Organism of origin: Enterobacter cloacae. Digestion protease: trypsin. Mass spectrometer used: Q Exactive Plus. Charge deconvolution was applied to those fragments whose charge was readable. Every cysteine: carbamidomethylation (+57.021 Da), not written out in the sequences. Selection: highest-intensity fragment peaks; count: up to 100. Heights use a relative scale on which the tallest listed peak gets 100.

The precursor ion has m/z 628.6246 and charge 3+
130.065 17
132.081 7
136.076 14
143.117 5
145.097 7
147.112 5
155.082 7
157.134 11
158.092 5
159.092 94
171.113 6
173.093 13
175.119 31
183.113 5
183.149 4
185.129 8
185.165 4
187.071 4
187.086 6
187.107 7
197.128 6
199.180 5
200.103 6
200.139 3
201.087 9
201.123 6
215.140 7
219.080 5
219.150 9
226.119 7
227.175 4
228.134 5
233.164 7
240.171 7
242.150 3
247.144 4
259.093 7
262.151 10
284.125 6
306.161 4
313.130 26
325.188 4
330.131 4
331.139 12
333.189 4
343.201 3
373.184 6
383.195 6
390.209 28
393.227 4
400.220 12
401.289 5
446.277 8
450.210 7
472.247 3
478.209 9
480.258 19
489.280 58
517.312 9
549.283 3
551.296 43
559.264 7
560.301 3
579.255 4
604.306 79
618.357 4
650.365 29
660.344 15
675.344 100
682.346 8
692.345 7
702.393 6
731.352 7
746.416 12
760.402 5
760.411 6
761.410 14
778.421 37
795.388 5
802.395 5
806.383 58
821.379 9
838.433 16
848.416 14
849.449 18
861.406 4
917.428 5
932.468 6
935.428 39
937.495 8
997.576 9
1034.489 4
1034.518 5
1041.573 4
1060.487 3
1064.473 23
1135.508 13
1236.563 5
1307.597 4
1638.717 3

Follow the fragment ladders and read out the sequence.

The neutral mass of the precursor (m/z 628.6246, 3+) is 1882.852 Da.

The y series goes from the C-terminus, and its starting value is water plus a proton (19.018):
y1 175.119: +156.101 = R
y2 262.151: +87.032 = S
y3 390.209: +128.058 = Q
y4 489.280: +99.071 = V
y5 604.306: +115.026 = D
y6 675.344: +71.038 = A
y7 806.383: +131.039 = M
y8 935.428: +129.045 = E
y9 1064.473: +129.045 = E
y10 1135.508: +71.035 = A
y11 1236.563: +101.055 = T
y12 1307.597: +71.034 = A
What is left from the last y ion to MH+: 576.26 = an unassigned stretch

The b ladder begins at 1.007 (a proton) and is read from the N-terminus:
b(n) 331.139: +330.132 = an unassigned stretch
b(n) 478.209: +147.070 = F

b 478.209 plus y 1307.597 differs from the neutral mass plus two protons by 99.06 = V

What the steps support is {330.132}FVATAEEMADVQSR; they leave the rest open.

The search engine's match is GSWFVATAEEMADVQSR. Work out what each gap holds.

The gap of 330.132 is GSW, calculated 330.133.
The whole peptide comes to 1882.852 Da, against 1882.852 measured.

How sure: firm
Peak labels:
175.119 → y1
262.151 → y2
390.209 → y3
489.280 → y4
604.306 → y5
675.344 → y6
806.383 → y7
935.428 → y8
1064.473 → y9
1135.508 → y10
1236.563 → y11
1307.597 → y12
331.139 → b3
478.209 → b4
158.092 → y1-NH3
373.184 → y3-NH3
472.247 → y4-NH3
861.406 → y15-H2O²⁺
313.130 → b3-H2O
559.264 → b5-H2O
731.352 → b7-H2O
802.395 → b8-H2O
1060.487 → b10-H2O
450.210 → a4
143.117 → int. VA-CO
145.097 → int. AT-CO
155.082 → int. AT-H2O
171.113 → int. VA
173.093 → int. AT
187.071 → int. AD
200.139 → int. VQ-CO
201.087 → int. AE
219.150 → int. FV-CO
228.134 → int. VQ
247.144 → int. FV
259.093 → int. EE
330.131 → int. AEE
343.201 → int. VATA
159.092 → immonium W